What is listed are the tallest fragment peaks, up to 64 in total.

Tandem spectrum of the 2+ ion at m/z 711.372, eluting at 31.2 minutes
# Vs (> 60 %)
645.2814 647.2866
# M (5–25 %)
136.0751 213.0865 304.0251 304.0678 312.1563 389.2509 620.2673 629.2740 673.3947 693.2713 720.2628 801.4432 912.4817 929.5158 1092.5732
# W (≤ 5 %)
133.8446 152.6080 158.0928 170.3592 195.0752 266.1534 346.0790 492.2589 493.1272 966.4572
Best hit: ETVYQQGQVLTR 0.90
Source protein: Atp synthase F1, epsilon subunit, putative (TGME49_314820, A0A125YU38)
Measured neutral mass: 1420.729 Da
Identified fragments: 1092.57 -> y9, 673.39 -> y6, 801.44 -> y7, 929.52 -> y8, 136.08 -> immonium Y, 213.09 -> b2-H2O, 312.16 -> b3-H2O, 912.48 -> y8-NH3, 389.25 -> y3, 158.09 -> y1-NH3

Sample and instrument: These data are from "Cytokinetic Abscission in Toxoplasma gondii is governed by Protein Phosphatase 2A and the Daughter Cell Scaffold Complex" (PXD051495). Organism: Toxoplasma gondii. The peptides come from proteins digested with trypsin. Instrument of acquisition: Q Exactive HF.